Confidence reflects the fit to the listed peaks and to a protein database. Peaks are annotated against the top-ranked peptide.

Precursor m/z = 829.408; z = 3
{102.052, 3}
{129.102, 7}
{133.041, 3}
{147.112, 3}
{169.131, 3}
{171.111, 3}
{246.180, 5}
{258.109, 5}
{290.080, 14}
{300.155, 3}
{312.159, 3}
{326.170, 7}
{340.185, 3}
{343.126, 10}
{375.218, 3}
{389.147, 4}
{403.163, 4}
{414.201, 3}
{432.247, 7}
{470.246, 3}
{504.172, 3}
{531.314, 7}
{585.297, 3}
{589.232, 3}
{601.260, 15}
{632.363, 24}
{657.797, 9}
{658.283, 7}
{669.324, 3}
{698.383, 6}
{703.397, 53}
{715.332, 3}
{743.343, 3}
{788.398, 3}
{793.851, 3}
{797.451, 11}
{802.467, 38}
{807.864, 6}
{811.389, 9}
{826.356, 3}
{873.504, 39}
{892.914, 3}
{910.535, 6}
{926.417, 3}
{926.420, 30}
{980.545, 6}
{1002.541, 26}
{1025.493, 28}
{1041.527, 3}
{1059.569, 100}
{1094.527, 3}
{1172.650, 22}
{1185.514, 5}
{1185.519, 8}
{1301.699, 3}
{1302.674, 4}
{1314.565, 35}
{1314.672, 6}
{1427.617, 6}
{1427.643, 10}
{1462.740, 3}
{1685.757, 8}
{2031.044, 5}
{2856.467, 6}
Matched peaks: y1+ 147.112 | y2+ 246.180 | y3+ 375.218 | y4+ 432.247 | y5+ 531.314 | y6+ 632.363 | y7+ 703.397 | y8+ 802.467 | y9+ 873.504 | y10+ 1002.541 | y11+ 1059.569 | y12+ 1172.650 | y13+ 1301.699 | b6+ 601.260 | b8+ 811.389 | b9+ 926.420 | b10+ 1025.493 | b11+ 1185.519 | b12+ 1314.565 | b12++ 657.797 | b13+ 1427.643 | y1-H2O+ 129.102 | internal-IG 171.111 | internal-GEA 258.109 | internal-C[+57.0215]E 290.080 | internal-EIG 300.155 | internal-DPL 326.170 | internal-VC[+57.0215]E 389.147 | internal-C[+57.0215]EI 403.163 | internal-DVC[+57.0215]E 504.172
Peptide call: AKGDNDPLDVC[+57.0215]EIGEAVATVGEVK
Certainty: secure
Runners-up: nothing close
Formula: C104H172N28O40S; Matched intensity: 78%; Backbone bonds with an ion: 17 of 23; Observed mass: 2485.202 Da

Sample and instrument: Sample details: organism: Schwanniomyces etchellsii; strain: CECT 11406; material: yeast cells. The peptides come from proteins digested with trypsin. For these measurements the instrument was TripleTOF 6600+.